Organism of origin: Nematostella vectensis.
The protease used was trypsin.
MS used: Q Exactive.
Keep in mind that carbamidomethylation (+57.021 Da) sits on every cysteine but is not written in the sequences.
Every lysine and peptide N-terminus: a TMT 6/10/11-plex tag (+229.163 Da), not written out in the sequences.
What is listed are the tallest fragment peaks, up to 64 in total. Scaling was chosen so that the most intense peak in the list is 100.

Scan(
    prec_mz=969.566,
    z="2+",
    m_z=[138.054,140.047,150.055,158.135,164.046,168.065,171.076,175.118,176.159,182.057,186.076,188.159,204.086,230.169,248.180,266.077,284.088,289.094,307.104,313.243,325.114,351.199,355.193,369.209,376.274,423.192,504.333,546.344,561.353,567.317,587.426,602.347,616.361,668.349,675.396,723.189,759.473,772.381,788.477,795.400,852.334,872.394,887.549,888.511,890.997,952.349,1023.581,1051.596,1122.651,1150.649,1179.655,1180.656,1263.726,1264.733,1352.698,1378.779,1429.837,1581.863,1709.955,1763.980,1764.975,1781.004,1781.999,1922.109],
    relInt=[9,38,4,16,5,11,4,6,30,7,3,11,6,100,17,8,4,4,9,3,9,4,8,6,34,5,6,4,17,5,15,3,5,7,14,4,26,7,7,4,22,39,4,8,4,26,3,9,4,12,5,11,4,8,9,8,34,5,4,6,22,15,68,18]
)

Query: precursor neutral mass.
1937.117 Da, from (m/z − 1.00728) × 2.

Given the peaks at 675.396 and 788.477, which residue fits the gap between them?
Here the gap is 113.081, a match for leucine or isoleucine (L/I) with its residue mass of 113.084.

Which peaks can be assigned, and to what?
376.274: y1+ +K
504.333: y2+ +Q
561.353: y3+ +G
675.396: y4+ +N
788.477: y5+ +I
887.549: y6+ +V
1179.655: y8+ +EY
587.426: b1+ +K
759.473: b3+ +GD
888.511: b4+ +E
1150.649: b6+ +YV
1263.726: b7+ +I
567.317: b6-NH3++
1122.651: a6+
230.169: tag ion

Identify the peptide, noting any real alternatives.
KGDEYVINGQK (0.99)

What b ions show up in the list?
b1, b3, b4, b6 and b7.

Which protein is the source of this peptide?
Medium-chain specific acyl-CoA dehydrogenase, mitochondrial (NEMVEDRAFT_v1g125111, A7SNP7), residues 148 to 158.

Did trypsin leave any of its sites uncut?
It contains 1, located after K1.